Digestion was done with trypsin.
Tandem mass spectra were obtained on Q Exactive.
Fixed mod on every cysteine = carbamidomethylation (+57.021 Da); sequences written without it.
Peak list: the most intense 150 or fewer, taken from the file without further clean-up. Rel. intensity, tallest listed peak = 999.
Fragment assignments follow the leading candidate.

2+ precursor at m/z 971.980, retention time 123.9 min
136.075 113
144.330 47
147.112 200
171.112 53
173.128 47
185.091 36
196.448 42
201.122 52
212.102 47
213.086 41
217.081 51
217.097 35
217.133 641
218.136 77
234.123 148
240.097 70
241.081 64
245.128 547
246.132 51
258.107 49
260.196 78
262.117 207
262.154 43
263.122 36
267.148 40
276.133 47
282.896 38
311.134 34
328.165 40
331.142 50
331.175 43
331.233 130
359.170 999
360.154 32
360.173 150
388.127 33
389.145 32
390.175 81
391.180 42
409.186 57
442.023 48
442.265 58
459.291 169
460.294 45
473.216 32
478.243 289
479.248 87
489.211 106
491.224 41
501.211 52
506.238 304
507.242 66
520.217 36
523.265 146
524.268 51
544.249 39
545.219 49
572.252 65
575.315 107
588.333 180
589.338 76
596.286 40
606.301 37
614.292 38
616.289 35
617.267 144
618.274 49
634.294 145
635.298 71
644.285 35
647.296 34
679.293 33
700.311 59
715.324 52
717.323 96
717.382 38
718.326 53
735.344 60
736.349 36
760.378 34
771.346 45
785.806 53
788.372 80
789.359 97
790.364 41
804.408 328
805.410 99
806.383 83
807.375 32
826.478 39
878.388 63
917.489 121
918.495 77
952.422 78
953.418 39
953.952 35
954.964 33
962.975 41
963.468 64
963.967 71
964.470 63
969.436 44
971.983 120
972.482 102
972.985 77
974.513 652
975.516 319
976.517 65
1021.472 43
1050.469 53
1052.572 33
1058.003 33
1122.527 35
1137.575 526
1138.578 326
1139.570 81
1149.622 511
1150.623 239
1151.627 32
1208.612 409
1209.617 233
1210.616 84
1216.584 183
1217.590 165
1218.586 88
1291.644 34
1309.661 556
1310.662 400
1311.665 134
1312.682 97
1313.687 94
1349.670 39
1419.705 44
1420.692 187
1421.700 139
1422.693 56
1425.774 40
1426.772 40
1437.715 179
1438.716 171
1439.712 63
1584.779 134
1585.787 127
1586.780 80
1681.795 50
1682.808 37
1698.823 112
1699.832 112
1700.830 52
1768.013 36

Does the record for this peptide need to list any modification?
Negative.

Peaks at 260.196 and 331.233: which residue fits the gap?
Gap of 71.037 observed, consistent with residue mass 71.037 for alanine (A).

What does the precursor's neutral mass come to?
The calculation (m/z − 1.00728) × 2 returns 1941.945 Da.

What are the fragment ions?
359.170 -> b3, 974.513 -> y9, 217.133 -> a2, 1309.661 -> y12, 245.128 -> b2, 1137.575 -> y10, 1208.612 -> y11, 1310.662 -> y12 iso1, 804.408 -> y7, 1138.578 -> y10 iso1, 975.516 -> y9 iso1, 506.238 -> b4, 478.243 -> a4, 1209.617 -> y11 iso1, 262.117 -> internal FN, 147.112 -> y1, 1420.692 -> y13-NH3, 588.333 -> y5, 1437.715 -> y13, 1438.716 -> y13 iso1, 459.291 -> y4, 360.173 -> b3 iso1, 234.123 -> internal FN-CO, 634.294 -> b5, 617.267 -> b5-NH3, 1421.700 -> y13-NH3 iso1, 1584.779 -> y14, 1311.665 -> y12 iso2, 331.233 -> y3, 1585.787 -> y14 iso1, 917.489 -> y8, 971.983 -> prec^2+, 136.075 -> immonium Y, 1698.823 -> y15, 1699.832 -> y15 iso1, 489.211 -> b4-NH3, 972.482 -> prec^2+ iso1, 805.410 -> y7 iso1, 789.359 -> b7-NH3, 479.248 -> a4 iso1, 1210.616 -> y11 iso2, 806.383 -> b7, 390.175 -> internal NFQ, 1586.780 -> y14 iso2, 788.372 -> b7-H2O, 260.196 -> y2, 952.422 -> b8-NH3, 972.985 -> prec^2+ iso2, 218.136 -> a2 iso1, 918.495 -> y8 iso1, 589.338 -> y5 iso1, 963.967 -> prec-NH3^2+ iso1, 635.298 -> b5 iso1, 240.097 -> internal EQ-H2O, 507.242 -> b4 iso1, 976.517 -> y9 iso2, 963.468 -> prec-NH3^2+, 964.470 -> prec-NH3^2+ iso2, 1439.712 -> y13 iso2, 735.344 -> b6, 442.265 -> y4-NH3, 409.186 -> internal FNF, 1422.693 -> y13-NH3 iso2, 171.112 -> internal GL, 201.122 -> internal LS, 1700.830 -> y15 iso2, 217.081 -> internal SE, 246.132 -> b2 iso1, 1681.795 -> y15-NH3, 258.107 -> internal EQ, 618.274 -> b5-NH3 iso1, 276.133 -> internal FQ, 173.128 -> internal LS-CO, 460.294 -> y4 iso1, 969.436 -> b8, 1419.705 -> y13-H2O, 331.175 -> a3, 391.180 -> internal NFQ iso1, 962.975 -> prec-H2O^2+, 790.364 -> b7-NH3 iso1, 491.224 -> internal NFQT, 953.418 -> b8-NH3 iso1, 717.382 -> y6, 1682.808 -> y15-NH3 iso1, 606.301 -> a5, 263.122 -> internal FN iso1, 736.349 -> b6 iso1, 1122.527 -> b10-NH3, 616.289 -> b5-H2O, 1291.644 -> y12-H2O

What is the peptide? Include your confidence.
PFNFQTAYGLSEEQALK
Assignment confidence: 99%
Runners-up: -

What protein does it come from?
Deoxyribonuclease 1 like 4, tandem duplicate 1 (dnase1l4.1, A0A671UKQ4), residues 233 to 249.

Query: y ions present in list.
y1, y2, y3, y4, y5, y6, y7, y8, y9, y10, y11, y12, y13, y14 and y15.

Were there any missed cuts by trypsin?
Missed cleavages: none.